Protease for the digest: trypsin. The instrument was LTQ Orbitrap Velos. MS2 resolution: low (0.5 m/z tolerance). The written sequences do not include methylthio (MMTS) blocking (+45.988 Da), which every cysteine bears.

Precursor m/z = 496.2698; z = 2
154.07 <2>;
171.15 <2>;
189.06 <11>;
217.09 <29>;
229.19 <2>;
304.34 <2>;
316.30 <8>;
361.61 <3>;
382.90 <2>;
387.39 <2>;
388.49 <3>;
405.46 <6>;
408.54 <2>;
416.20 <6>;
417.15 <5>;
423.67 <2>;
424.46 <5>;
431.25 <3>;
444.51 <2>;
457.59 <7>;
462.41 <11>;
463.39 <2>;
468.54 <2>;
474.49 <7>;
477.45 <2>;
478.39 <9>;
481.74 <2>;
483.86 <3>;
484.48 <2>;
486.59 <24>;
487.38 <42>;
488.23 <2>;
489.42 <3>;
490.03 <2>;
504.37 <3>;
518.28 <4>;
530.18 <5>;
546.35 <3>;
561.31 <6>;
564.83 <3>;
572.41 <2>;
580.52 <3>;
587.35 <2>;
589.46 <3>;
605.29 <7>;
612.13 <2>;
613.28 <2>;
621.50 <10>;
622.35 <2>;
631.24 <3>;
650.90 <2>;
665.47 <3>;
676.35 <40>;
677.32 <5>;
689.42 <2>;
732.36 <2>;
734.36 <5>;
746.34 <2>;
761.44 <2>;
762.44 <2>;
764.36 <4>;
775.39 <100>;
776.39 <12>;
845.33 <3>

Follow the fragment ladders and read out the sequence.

The precursor at m/z 496.2698, charge 2+, has a neutral mass of 990.525 Da.

The y series goes from the C-terminus, and its starting value is water plus a proton (19.018):
y? 462.41: +443.39 = a gap of unknown composition
y? 561.31: +98.90 = V
y? 676.35: +115.04 = D
y? 775.39: +99.04 = V
Step from the final y ion to the whole peptide (MH+): 216.14 = possibly D + T, or E + S

b ladder (N-terminus first), start = proton (1.007):
b2 217.09: +216.08 = possibly D + T, or E + S
b3 316.30: +99.21 = V
b4 431.25: +114.95 = D
b5 530.18: +98.93 = V
b6 631.24: +101.06 = T
b7 732.36: +101.12 = T
b8 845.33: +112.97 = L/I
From the end of the b ladder to the whole peptide (MH+, less water): 128.19 = K/Q

Result: <216.08>VDVTTL(K/Q), incomplete where a mass is shown. Read L as L or I.

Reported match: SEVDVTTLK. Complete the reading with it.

216.08: SE, 216.075 by calculation
The peptide's calculated mass is 990.523 Da.

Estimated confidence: 99%
Assigned peaks: 189.06: a2, 217.09: b2, 316.30: b3, 431.25: b4, 462.41: y4, 463.39: y4 isotope, 487.38: precursor-18(2+), 530.18: b5, 561.31: y5, 613.28: b6-18, 631.24: b6, 676.35: y6, 677.32: y6 isotope, 732.36: b7, 775.39: y7, 776.39: y7 isotope, 845.33: b8